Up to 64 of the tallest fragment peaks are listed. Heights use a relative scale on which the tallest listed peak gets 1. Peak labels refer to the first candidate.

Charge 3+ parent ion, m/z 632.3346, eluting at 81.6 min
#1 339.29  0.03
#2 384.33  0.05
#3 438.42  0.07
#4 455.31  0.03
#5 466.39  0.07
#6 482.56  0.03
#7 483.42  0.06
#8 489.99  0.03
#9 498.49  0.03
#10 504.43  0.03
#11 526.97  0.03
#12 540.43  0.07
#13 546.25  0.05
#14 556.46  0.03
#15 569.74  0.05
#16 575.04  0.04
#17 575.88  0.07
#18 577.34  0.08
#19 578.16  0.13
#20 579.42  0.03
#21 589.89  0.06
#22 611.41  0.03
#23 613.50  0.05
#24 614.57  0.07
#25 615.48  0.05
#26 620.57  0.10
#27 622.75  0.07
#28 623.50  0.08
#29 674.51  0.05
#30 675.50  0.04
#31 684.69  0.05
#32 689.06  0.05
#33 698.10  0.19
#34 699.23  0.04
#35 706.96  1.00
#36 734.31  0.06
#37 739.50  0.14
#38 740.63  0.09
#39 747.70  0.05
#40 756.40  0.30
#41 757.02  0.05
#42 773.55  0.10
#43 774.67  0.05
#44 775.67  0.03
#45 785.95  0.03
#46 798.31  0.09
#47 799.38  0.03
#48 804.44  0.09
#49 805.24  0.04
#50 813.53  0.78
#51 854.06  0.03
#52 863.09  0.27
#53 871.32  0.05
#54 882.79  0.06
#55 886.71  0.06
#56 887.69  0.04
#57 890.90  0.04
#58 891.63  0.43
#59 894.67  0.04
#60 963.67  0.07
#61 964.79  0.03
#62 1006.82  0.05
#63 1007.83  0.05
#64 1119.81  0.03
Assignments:
540.43 → y9(2+)
589.89 → y10(2+) +V
706.96 → y12(2+) +FS
756.40 → y13(2+) +V
813.53 → y14(2+) +N
863.09 → y15(2+) +V
384.33 → b4
483.42 → b5 +V
698.10 → y12-H2O(2+)
804.44 → y14-H2O(2+)
798.31 → b8-H2O
891.63 → y16(2+) or y7
799.38 → b8-H2O+i
Call: LGVNVFSVSTDTHFVHK[+8.0142]
ID confidence: very high
Modifications: a heavy SILAC label on K17
Theoretical neutral mass: 1893.9828 Da
Residues the ladder does not order: L1-G2, F6-S7, S9-K17

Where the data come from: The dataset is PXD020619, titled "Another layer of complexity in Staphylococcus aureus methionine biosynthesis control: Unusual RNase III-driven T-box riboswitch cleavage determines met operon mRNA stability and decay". Biological source: Staphylococcus aureus subsp. aureus str. Newman. The protease used was trypsin. Ion dissociation was performed by CID. Expect fragment mass errors of up to 0.5 m/z.